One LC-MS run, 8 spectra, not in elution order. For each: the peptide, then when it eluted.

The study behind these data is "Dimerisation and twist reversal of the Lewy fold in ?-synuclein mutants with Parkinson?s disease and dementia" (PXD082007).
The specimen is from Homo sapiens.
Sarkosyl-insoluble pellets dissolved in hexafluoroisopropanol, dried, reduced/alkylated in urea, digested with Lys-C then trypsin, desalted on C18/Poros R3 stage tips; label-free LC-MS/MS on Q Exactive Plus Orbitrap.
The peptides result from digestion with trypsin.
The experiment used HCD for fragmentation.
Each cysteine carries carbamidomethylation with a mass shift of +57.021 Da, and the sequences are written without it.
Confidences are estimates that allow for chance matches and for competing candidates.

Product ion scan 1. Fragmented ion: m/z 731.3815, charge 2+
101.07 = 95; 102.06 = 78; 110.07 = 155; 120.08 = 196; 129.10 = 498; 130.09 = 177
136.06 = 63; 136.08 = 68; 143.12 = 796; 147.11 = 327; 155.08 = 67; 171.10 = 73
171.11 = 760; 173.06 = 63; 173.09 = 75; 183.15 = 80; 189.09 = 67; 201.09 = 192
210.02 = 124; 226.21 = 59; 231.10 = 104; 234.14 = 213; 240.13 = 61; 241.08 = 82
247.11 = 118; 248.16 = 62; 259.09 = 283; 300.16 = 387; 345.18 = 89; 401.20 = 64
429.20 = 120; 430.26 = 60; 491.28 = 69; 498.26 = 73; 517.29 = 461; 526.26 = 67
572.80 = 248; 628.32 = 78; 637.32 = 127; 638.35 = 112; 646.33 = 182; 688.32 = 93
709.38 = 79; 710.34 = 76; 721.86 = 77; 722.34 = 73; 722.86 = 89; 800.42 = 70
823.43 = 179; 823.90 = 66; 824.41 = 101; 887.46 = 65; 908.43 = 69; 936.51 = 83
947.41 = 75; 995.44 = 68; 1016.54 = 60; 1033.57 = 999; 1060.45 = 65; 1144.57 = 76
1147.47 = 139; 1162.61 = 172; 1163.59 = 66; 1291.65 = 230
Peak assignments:
y1+ 147.11
y2+ 234.14
y4+ 491.28
y5+ 638.35
y6+ 709.38
y7+ 823.43
y8+ 936.51
y9+ 1033.57
y9++ 517.29
y10+ 1162.61
y11+ 1291.65
y11++ 646.33
b2+ 171.11
b3+ 300.16
b4+ 429.20
b8+ 824.41
y1-H2O+ 129.10
y1-NH3+ 130.09
y3-H2O+ 345.18
y9-NH3+ 1016.54
y10-H2O++ 572.80
y11-H2O++ 637.32
a2+ 143.12
a4+ 401.20
int EE-CO 231.10
int EE-H2O 241.08
int EE 259.09
immonium E 102.06
immonium F 120.08
Plausible peptides:
1. AVEEPLNAFKESK | very high
Elution time: 80.4 minutes

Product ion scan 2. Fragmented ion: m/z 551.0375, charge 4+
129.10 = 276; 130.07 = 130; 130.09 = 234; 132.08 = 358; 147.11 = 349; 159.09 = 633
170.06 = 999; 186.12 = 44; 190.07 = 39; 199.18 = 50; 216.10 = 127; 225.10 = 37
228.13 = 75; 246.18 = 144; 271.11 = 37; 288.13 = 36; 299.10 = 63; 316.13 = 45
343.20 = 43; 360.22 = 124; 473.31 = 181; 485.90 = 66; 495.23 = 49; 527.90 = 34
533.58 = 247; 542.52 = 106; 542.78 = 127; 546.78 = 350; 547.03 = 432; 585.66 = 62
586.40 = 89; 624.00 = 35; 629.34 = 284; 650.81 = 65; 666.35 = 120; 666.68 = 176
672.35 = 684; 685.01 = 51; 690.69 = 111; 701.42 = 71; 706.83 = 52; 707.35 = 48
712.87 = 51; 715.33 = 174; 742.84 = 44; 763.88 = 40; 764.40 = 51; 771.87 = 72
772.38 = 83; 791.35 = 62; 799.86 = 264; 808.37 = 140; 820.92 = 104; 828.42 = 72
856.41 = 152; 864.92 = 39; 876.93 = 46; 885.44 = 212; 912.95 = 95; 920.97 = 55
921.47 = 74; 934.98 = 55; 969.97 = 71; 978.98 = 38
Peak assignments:
y1+ 147.11
y2+ 246.18
y3+ 360.22
y4+ 473.31
y5+ 586.40
y6+ 701.42
y14+++ 585.66
y15+++ 629.34
y16+++ 672.35
b2+ 316.13
b12++ 808.37
b13++ 864.92
y1-H2O+ 129.10
y1-NH3+ 130.09
y3-NH3+ 343.20
b12-NH3++ 799.86
b13-NH3++ 856.41
b14-NH3++ 912.95
b15-NH3++ 969.97
a2+ 288.13
precursor-NH3++++ 546.78
int LN 228.13
immonium W 159.09
precursor-NH3++++ isotope 547.03
Plausible peptides:
1. WEMARHLREYQDLLNVK | very high
Elution time: 138.5 minutes

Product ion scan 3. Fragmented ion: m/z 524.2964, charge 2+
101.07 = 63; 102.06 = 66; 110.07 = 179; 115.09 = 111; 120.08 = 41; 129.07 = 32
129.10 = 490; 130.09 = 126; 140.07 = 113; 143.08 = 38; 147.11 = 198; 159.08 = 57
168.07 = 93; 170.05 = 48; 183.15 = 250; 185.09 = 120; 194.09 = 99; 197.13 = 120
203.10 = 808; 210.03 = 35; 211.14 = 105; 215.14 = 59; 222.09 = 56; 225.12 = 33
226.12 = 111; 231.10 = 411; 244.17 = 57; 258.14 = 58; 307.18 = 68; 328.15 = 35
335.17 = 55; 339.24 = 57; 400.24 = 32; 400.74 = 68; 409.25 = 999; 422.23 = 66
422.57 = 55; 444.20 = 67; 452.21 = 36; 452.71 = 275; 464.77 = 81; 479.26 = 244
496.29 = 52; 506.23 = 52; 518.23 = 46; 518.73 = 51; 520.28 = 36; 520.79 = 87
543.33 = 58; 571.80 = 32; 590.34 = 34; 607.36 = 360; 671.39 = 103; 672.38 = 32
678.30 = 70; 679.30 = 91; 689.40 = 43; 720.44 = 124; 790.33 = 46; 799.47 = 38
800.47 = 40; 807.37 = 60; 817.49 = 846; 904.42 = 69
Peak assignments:
y1+ 147.11
y4+ 479.26
y5+ 607.36
y6+ 720.44
y7+ 817.49
y7++ 409.25
b2+ 231.10
b3+ 328.15
y1-H2O+ 129.10
y1-NH3+ 130.09
y2-NH3+ 258.14
y5-NH3+ 590.34
y7-NH3+ 800.47
y7-NH3++ 400.74
y8-H2O++ 464.77
a2+ 203.10
int PI-CO 183.15
int PI 211.14
int PIK 339.24
int PIKGF 543.33
int PIKGFQ 671.39
immonium Q 101.07
immonium E 102.06
immonium F 120.08
Plausible peptides:
1. TEPIKGFQK | very high
Elution time: 28.2 minutes

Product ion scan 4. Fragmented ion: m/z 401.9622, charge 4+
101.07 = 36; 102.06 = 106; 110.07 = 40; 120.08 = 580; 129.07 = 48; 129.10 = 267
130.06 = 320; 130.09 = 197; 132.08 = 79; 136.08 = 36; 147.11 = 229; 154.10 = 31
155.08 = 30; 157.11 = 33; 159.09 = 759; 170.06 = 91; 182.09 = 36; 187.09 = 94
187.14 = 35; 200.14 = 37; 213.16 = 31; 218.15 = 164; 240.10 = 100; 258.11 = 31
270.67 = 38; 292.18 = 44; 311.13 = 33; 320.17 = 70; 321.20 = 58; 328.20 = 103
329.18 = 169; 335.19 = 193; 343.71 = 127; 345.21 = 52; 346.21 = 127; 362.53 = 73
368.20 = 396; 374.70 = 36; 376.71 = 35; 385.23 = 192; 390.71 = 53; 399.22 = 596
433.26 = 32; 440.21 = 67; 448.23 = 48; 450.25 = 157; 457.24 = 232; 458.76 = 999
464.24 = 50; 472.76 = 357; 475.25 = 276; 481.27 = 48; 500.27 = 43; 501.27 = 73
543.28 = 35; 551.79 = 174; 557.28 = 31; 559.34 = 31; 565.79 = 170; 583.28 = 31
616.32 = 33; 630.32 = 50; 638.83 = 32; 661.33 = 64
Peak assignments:
y1+ 147.11
y2+ 218.15
y3+ 346.21
y4+ 475.25
y5+ 661.33
b4++ 270.67
b5++ 335.19
b6++ 399.22
b7++ 472.76
b8++ 565.79
b9++ 630.32
y1-H2O+ 129.10
y1-NH3+ 130.09
y2-H2O+ 200.14
y3-H2O+ 328.20
y3-NH3+ 329.18
y4-H2O+ 457.24
b6-NH3++ 390.71
b7-NH3++ 464.24
b8-NH3++ 557.28
int EQ-H2O 240.10
int EQ 258.11
immonium Q 101.07
immonium E 102.06
immonium F 120.08
immonium W 159.09
Plausible peptides:
1. RINREQFWEQAK | very high
Elution time: 54.6 minutes

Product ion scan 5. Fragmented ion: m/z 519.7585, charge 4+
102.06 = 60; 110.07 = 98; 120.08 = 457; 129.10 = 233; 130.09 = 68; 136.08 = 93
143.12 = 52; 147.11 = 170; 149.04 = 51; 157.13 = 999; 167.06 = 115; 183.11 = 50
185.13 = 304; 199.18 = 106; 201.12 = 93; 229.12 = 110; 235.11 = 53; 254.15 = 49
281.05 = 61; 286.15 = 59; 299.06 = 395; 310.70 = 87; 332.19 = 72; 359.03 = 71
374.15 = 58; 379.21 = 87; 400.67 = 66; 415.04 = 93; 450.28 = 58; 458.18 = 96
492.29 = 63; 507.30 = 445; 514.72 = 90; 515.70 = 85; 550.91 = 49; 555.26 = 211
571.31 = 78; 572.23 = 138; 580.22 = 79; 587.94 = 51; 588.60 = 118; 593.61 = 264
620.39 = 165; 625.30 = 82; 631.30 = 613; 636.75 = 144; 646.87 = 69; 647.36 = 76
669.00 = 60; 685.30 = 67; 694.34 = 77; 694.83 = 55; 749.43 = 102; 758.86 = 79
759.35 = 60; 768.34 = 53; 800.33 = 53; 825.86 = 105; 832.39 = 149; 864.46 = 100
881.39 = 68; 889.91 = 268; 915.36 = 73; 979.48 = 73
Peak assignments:
y1+ 147.11
y3+ 450.28
y4+ 507.30
y4++ 254.15
y5+ 620.39
y5++ 310.70
y6+ 749.43
y7+ 864.46
y8+ 979.48
y11++ 694.34
y12++ 758.86
y13++ 832.39
y13+++ 555.26
y14++ 889.91
y14+++ 593.61
y15+++ 631.30
y16+++ 669.00
b2+ 185.13
y1-H2O+ 129.10
y1-NH3+ 130.09
y14-NH3++ 881.39
a2+ 157.13
int LD-CO 201.12
int LD 229.12
immonium E 102.06
immonium H 110.07
immonium F 120.08
Plausible peptides:
1. ALLDFERHDDDELGFRK | very high
Elution time: 121.4 minutes

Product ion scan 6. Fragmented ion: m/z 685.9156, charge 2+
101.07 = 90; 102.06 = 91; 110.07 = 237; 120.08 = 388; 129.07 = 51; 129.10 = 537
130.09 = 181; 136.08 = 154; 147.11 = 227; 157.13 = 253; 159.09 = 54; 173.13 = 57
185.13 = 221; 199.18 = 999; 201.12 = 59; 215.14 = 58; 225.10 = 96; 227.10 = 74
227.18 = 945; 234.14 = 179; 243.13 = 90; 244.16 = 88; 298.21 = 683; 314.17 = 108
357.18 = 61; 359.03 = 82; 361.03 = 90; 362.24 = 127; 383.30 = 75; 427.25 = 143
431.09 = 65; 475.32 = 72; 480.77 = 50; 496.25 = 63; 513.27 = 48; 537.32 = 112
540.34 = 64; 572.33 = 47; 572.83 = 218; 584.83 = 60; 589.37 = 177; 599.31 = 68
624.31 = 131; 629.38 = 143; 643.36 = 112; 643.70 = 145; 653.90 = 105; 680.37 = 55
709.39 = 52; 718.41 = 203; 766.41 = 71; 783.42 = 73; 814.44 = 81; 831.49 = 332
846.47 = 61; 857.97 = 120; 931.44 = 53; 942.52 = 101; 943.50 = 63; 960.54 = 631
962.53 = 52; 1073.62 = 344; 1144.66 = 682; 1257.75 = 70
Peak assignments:
y1+ 147.11
y2+ 234.14
y3+ 362.24
y4+ 475.32
y5+ 589.37
y6+ 718.41
y7+ 831.49
y8+ 960.54
y8++ 480.77
y9+ 1073.62
y9++ 537.32
y10+ 1144.66
y10++ 572.83
y11+ 1257.75
y11++ 629.38
b2+ 227.18
b3+ 298.21
b5+ 540.34
y1-H2O+ 129.10
y1-NH3+ 130.09
y8-H2O+ 942.52
y8-NH3+ 943.50
a2+ 199.18
int LA-CO 157.13
int LA 185.13
int IE-CO 215.14
int IE 243.13
int AIE 314.17
int LEN 357.18
int LAIE 427.25
immonium E 102.06
Plausible peptides:
1. ILAIELENLKSK | very high
Elution time: 121.6 minutes

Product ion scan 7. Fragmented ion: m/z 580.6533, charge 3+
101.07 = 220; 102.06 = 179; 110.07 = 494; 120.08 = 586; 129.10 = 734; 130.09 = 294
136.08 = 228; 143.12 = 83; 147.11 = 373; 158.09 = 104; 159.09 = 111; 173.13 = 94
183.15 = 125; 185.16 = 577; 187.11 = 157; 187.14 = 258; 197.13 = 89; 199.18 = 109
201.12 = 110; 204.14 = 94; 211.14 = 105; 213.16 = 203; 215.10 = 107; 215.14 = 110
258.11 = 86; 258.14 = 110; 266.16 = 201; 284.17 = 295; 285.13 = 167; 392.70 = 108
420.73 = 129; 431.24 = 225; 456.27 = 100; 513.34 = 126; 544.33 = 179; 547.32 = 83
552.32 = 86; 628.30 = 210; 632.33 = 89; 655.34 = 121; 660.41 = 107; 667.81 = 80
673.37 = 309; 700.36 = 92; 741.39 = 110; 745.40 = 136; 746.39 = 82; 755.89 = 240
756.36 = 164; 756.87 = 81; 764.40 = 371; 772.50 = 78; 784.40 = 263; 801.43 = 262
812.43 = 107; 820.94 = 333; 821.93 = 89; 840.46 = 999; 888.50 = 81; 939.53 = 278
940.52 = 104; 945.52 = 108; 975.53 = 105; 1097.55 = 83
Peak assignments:
y1+ 147.11
y2+ 284.17
y3+ 431.24
y4+ 544.33
y5+ 673.37
y6+ 801.43
y12++ 764.40
y13++ 820.94
b2+ 213.16
b7+ 840.46
b7++ 420.73
b8+ 939.53
y1-H2O+ 129.10
y1-NH3+ 130.09
y2-H2O+ 266.16
y6-NH3+ 784.40
y6-NH3++ 392.70
y12-NH3++ 755.89
y13-NH3++ 812.43
a2+ 185.16
int DV-CO 187.11
int DV 215.10
int QE 258.11
int FH 285.13
immonium Q 101.07
immonium E 102.06
immonium H 110.07
immonium F 120.08
Plausible peptides:
1. VLQRLDDVQEIFHK | very high
Elution time: 126.4 minutes

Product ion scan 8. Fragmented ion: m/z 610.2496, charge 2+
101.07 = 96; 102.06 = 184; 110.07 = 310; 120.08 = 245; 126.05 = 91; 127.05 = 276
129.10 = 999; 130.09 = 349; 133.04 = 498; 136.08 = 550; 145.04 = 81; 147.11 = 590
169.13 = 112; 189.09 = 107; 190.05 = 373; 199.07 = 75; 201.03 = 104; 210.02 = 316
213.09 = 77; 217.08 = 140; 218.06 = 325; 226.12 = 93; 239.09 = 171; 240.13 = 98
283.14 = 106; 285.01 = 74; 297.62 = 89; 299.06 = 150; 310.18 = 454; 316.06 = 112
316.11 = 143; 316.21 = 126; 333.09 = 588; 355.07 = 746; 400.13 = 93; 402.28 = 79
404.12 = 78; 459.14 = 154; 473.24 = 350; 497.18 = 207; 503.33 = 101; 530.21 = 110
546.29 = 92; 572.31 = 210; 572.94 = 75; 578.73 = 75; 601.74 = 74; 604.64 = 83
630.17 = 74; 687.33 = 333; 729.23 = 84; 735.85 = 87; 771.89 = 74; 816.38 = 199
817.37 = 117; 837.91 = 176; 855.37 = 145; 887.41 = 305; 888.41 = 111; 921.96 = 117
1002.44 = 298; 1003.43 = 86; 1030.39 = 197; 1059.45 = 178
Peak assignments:
y1+ 147.11
y2+ 310.18
y3+ 473.24
y4+ 572.31
y5+ 687.33
y6+ 816.38
y7+ 887.41
y8+ 1002.44
y9+ 1059.45
b2+ 218.06
b3+ 333.09
b4+ 404.12
y1-H2O+ 129.10
y1-NH3+ 130.09
a1+ 133.04
precursor-NH3++ 601.74
int DAE 316.11
immonium E 102.06
immonium Y 136.08
Plausible peptides:
1. CGDAEDVYYK | very high
Elution time: 37.9 minutes